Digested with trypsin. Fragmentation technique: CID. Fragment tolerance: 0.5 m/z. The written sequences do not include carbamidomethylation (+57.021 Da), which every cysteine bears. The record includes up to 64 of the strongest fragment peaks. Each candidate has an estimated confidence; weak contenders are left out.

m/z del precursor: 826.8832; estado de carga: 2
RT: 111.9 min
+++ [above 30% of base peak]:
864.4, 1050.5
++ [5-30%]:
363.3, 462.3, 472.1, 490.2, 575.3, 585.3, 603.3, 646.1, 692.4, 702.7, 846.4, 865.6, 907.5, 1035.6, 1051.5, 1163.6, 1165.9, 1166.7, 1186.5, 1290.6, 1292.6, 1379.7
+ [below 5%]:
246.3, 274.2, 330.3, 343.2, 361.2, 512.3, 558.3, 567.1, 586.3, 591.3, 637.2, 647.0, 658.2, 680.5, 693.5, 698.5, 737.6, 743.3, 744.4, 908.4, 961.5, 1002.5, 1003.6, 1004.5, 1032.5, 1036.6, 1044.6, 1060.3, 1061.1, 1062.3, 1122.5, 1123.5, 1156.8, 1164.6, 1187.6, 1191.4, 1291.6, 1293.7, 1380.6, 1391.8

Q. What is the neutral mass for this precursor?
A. 1651.752 Da, where the mass equals 2 times (m/z − 1.00728).

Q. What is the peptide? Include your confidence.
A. CLSEIWGDTEVTSR - 99%

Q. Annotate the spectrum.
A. {"a2": 246.3, "b2": 274.2, "b3-18": 343.2, "b3": 361.2, "y3": 363.3, "b4-18": 472.1, "b4": 490.2, "a5": 575.3, "b5-18": 585.3, "y5": 591.3, "b5": 603.3, "y6": 692.4, "y6 iso1": 693.5, "y8": 864.4, "y8 iso1": 865.6, "b8": 961.5, "y9-18": 1032.5, "b9-18": 1044.6, "y9": 1050.5, "y9 iso1": 1051.5, "b9": 1062.3, "y10": 1163.6, "y10 iso1": 1164.6, "b10": 1191.4, "b11": 1290.6, "b11 iso1": 1291.6, "y11": 1292.6, "y11 iso1": 1293.7, "y12": 1379.7, "y12 iso1": 1380.6}